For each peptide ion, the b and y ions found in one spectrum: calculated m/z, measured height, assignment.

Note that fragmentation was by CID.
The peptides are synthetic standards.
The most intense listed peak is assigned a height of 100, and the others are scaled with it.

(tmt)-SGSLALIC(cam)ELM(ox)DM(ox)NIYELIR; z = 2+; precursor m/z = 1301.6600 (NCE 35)
1. peak_mz 461.256 ab 14 annotation b3
2. peak_mz 574.340 ab 43 annotation b4
3. peak_mz 645.377 ab 71 annotation b5
4. peak_mz 693.393 ab 29 annotation y5
5. peak_mz 758.461 ab 100 annotation b6
6. peak_mz 871.545 ab 100 annotation b7
7. peak_mz 920.520 ab 14 annotation y7
8. peak_mz 1031.576 ab 29 annotation b8
9. peak_mz 1067.555 ab 71 annotation y8
10. peak_mz 1160.618 ab 57 annotation b9
11. peak_mz 1182.582 ab 14 annotation y9
12. peak_mz 1273.702 ab 57 annotation b10
13. peak_mz 1442.702 ab 14 annotation y11
14. peak_mz 1535.765 ab 57 annotation b12
15. peak_mz 1731.775 ab 14 annotation y13
16. peak_mz 1844.859 ab 14 annotation y14

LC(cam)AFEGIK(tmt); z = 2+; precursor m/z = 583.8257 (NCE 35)
1. peak_mz 274.122 ab 14 annotation b2
2. peak_mz 345.159 ab 17 annotation b3
3. peak_mz 376.276 ab 100 annotation y1
4. peak_mz 411.750 ab 2 annotation y5++
5. peak_mz 447.268 ab 2 annotation y6++
6. peak_mz 489.360 ab 18 annotation y2
7. peak_mz 492.228 ab 15 annotation b4
8. peak_mz 527.284 ab 13 annotation y7++
9. peak_mz 546.381 ab 73 annotation y3
10. peak_mz 621.270 ab 25 annotation b5
11. peak_mz 675.424 ab 43 annotation y4
12. peak_mz 678.292 ab 12 annotation b6
13. peak_mz 791.376 ab 48 annotation b7
14. peak_mz 822.492 ab 31 annotation y5
15. peak_mz 893.529 ab 42 annotation y6

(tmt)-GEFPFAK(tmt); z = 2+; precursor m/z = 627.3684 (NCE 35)
1. peak_mz 287.192 ab 8 annotation b1
2. peak_mz 346.221 ab 2 annotation y4++
3. peak_mz 376.276 ab 23 annotation y1
4. peak_mz 416.234 ab 68 annotation b2
5. peak_mz 447.313 ab 18 annotation y2
6. peak_mz 484.276 ab 2 annotation y6++
7. peak_mz 563.303 ab 64 annotation b3
8. peak_mz 594.381 ab 26 annotation y3
9. peak_mz 660.355 ab 6 annotation b4
10. peak_mz 691.434 ab 100 annotation y4
11. peak_mz 807.424 ab 12 annotation b5
12. peak_mz 838.502 ab 53 annotation y5
13. peak_mz 878.461 ab 18 annotation b6
14. peak_mz 967.545 ab 6 annotation y6

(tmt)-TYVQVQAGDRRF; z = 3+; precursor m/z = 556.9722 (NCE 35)
1. peak_mz 166.086 ab 24 annotation y1
2. peak_mz 239.648 ab 100 annotation y3++
3. peak_mz 322.187 ab 5 annotation y2
4. peak_mz 361.191 ab 10 annotation y6++
5. peak_mz 478.288 ab 10 annotation y3
6. peak_mz 494.281 ab 24 annotation b2
7. peak_mz 593.350 ab 38 annotation b3
8. peak_mz 669.849 ab 10 annotation y11++
9. peak_mz 674.365 ab 14 annotation b10++
10. peak_mz 721.408 ab 48 annotation b4
11. peak_mz 820.477 ab 14 annotation b5
12. peak_mz 948.535 ab 5 annotation b6
13. peak_mz 1191.621 ab 52 annotation b9

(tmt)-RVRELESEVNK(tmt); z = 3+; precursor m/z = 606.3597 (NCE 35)
1. peak_mz 188.642 ab 2 annotation y1++
2. peak_mz 321.224 ab 64 annotation b3++
3. peak_mz 376.276 ab 47 annotation y1
4. peak_mz 386.271 ab 49 annotation b1
5. peak_mz 403.234 ab 2 annotation y5++
6. peak_mz 442.287 ab 21 annotation b5++
7. peak_mz 467.756 ab 2 annotation y6++
8. peak_mz 485.340 ab 15 annotation b2
9. peak_mz 490.319 ab 70 annotation y2
10. peak_mz 506.809 ab 72 annotation b6++
11. peak_mz 524.298 ab 15 annotation y7++
12. peak_mz 550.325 ab 30 annotation b7++
13. peak_mz 588.819 ab 51 annotation y8++
14. peak_mz 589.387 ab 100 annotation y3
15. peak_mz 614.846 ab 36 annotation b8++
16. peak_mz 641.441 ab 6 annotation b3
17. peak_mz 664.380 ab 13 annotation b9++
18. peak_mz 666.870 ab 4 annotation y9++
19. peak_mz 716.404 ab 45 annotation y10++
20. peak_mz 718.430 ab 23 annotation y4
21. peak_mz 721.402 ab 60 annotation b10++
22. peak_mz 770.483 ab 11 annotation b4
23. peak_mz 805.462 ab 77 annotation y5
24. peak_mz 934.504 ab 6 annotation y6
25. peak_mz 1012.610 ab 4 annotation b6
26. peak_mz 1047.588 ab 21 annotation y7
27. peak_mz 1176.631 ab 6 annotation y8

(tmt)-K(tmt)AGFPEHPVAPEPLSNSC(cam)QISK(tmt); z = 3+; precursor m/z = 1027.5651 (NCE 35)
1. peak_mz 376.276 ab 9 annotation y1
2. peak_mz 431.781 ab 3 annotation b4++
3. peak_mz 432.744 ab 3 annotation y5++
4. peak_mz 463.308 ab 11 annotation y2
5. peak_mz 544.829 ab 23 annotation b6++
6. peak_mz 576.392 ab 6 annotation y3
7. peak_mz 587.428 ab 6 annotation b1
8. peak_mz 613.358 ab 80 annotation b7++
9. peak_mz 658.465 ab 3 annotation b2
10. peak_mz 661.885 ab 9 annotation b8++
11. peak_mz 681.866 ab 23 annotation y10++
12. peak_mz 704.450 ab 5 annotation y4
13. peak_mz 711.419 ab 59 annotation b9++
14. peak_mz 715.487 ab 5 annotation b3
15. peak_mz 746.387 ab 3 annotation y11++
16. peak_mz 746.937 ab 100 annotation b10++
17. peak_mz 795.464 ab 29 annotation b11++
18. peak_mz 830.432 ab 8 annotation y13++
19. peak_mz 859.985 ab 48 annotation b12++
20. peak_mz 862.555 ab 17 annotation b4
21. peak_mz 864.481 ab 8 annotation y5
22. peak_mz 879.966 ab 6 annotation y14++
23. peak_mz 928.493 ab 59 annotation y15++
24. peak_mz 951.513 ab 11 annotation y6
25. peak_mz 959.608 ab 5 annotation b5
26. peak_mz 965.054 ab 42 annotation b14++
27. peak_mz 997.022 ab 76 annotation y16++
28. peak_mz 1008.570 ab 11 annotation b15++
29. peak_mz 1061.544 ab 2 annotation y17++
30. peak_mz 1065.556 ab 12 annotation y7
31. peak_mz 1088.651 ab 18 annotation b6
32. peak_mz 1109.107 ab 3 annotation b17++
33. peak_mz 1110.070 ab 9 annotation y18++
34. peak_mz 1152.588 ab 6 annotation y8
35. peak_mz 1183.604 ab 2 annotation y19++
36. peak_mz 1212.115 ab 2 annotation y20++
37. peak_mz 1225.709 ab 45 annotation b7
38. peak_mz 1247.634 ab 5 annotation y21++
39. peak_mz 1265.672 ab 2 annotation y9
40. peak_mz 1309.694 ab 5 annotation b20++
41. peak_mz 1362.725 ab 29 annotation y10
42. peak_mz 1421.831 ab 8 annotation b9
43. peak_mz 1491.767 ab 3 annotation y11
44. peak_mz 1492.868 ab 14 annotation b10
45. peak_mz 1588.820 ab 39 annotation y12
46. peak_mz 1589.920 ab 59 annotation b11
47. peak_mz 1659.857 ab 11 annotation y13
48. peak_mz 1855.979 ab 5 annotation y15

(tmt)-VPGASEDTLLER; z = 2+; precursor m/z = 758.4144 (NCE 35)
1. peak_mz 329.239 ab 29 annotation b1
2. peak_mz 530.330 ab 2 annotation y4
3. peak_mz 554.350 ab 2 annotation b4
4. peak_mz 594.299 ab 6 annotation y11++
5. peak_mz 631.377 ab 32 annotation y5
6. peak_mz 641.382 ab 2 annotation b5
7. peak_mz 746.404 ab 3 annotation y6
8. peak_mz 770.425 ab 1 annotation b6
9. peak_mz 875.447 ab 1 annotation y7
10. peak_mz 885.452 ab 21 annotation b7
11. peak_mz 962.479 ab 3 annotation y8
12. peak_mz 986.499 ab 2 annotation b8
13. peak_mz 1033.516 ab 2 annotation y9
14. peak_mz 1090.537 ab 2 annotation y10
15. peak_mz 1099.583 ab 3 annotation b9
16. peak_mz 1187.590 ab 100 annotation y11
17. peak_mz 1212.667 ab 2 annotation b10
18. peak_mz 1341.710 ab 4 annotation b11

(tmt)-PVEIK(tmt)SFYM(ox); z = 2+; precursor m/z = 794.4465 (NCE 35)
1. peak_mz 329.117 ab 2 annotation y2
2. peak_mz 426.291 ab 8 annotation b2
3. peak_mz 513.342 ab 19 annotation b5++
4. peak_mz 555.334 ab 24 annotation b3
5. peak_mz 556.858 ab 10 annotation b6++
6. peak_mz 563.217 ab 1 annotation y4
7. peak_mz 630.392 ab 50 annotation b7++
8. peak_mz 668.418 ab 8 annotation b4
9. peak_mz 711.924 ab 100 annotation b8++
10. peak_mz 920.475 ab 7 annotation y5
11. peak_mz 1025.676 ab 5 annotation b5
12. peak_mz 1033.559 ab 12 annotation y6
13. peak_mz 1112.708 ab 2 annotation b6
14. peak_mz 1162.602 ab 7 annotation y7
15. peak_mz 1259.776 ab 2 annotation b7
16. peak_mz 1261.670 ab 2 annotation y8
17. peak_mz 1422.840 ab 1 annotation b8

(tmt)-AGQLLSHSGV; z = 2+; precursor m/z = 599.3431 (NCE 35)
1. peak_mz 262.140 ab 2 annotation y3
2. peak_mz 301.207 ab 1 annotation b1
3. peak_mz 399.199 ab 14 annotation y4
4. peak_mz 468.777 ab 42 annotation b7++
5. peak_mz 486.287 ab 38 annotation b3
6. peak_mz 512.293 ab 100 annotation b8++
7. peak_mz 540.804 ab 39 annotation b9++
8. peak_mz 712.456 ab 66 annotation b5
9. peak_mz 799.488 ab 70 annotation b6
10. peak_mz 897.479 ab 2 annotation y9
11. peak_mz 936.546 ab 12 annotation b7

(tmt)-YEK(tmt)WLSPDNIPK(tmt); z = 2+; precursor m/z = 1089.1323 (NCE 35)
1. peak_mz 376.276 ab 7 annotation y1
2. peak_mz 393.234 ab 2 annotation b1
3. peak_mz 473.328 ab 100 annotation y2
4. peak_mz 522.276 ab 4 annotation b2
5. peak_mz 586.413 ab 4 annotation y3
6. peak_mz 700.456 ab 46 annotation y4
7. peak_mz 739.408 ab 9 annotation b8++
8. peak_mz 796.430 ab 12 annotation b9++
9. peak_mz 815.482 ab 2 annotation y5
10. peak_mz 828.498 ab 10 annotation y10++
11. peak_mz 852.972 ab 19 annotation b10++
12. peak_mz 879.534 ab 14 annotation b3
13. peak_mz 893.019 ab 7 annotation y11++
14. peak_mz 901.498 ab 5 annotation b11++
15. peak_mz 912.535 ab 30 annotation y6
16. peak_mz 999.567 ab 24 annotation y7
17. peak_mz 1065.613 ab 17 annotation b4
18. peak_mz 1112.651 ab 9 annotation y8
19. peak_mz 1178.697 ab 38 annotation b5
20. peak_mz 1265.729 ab 34 annotation b6
21. peak_mz 1298.731 ab 10 annotation y9
22. peak_mz 1477.809 ab 80 annotation b8
23. peak_mz 1591.852 ab 21 annotation b9
24. peak_mz 1655.989 ab 4 annotation y10
25. peak_mz 1704.936 ab 77 annotation b10
26. peak_mz 1785.031 ab 2 annotation y11

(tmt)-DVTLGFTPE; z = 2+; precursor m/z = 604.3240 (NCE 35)
1. peak_mz 245.113 ab 60 annotation y2
2. peak_mz 346.161 ab 30 annotation y3
3. peak_mz 545.313 ab 2 annotation b3
4. peak_mz 550.251 ab 3 annotation y5
5. peak_mz 658.397 ab 4 annotation b4
6. peak_mz 663.335 ab 2 annotation y6
7. peak_mz 715.419 ab 2 annotation b5
8. peak_mz 862.487 ab 38 annotation b6
9. peak_mz 863.451 ab 17 annotation y8
10. peak_mz 963.535 ab 100 annotation b7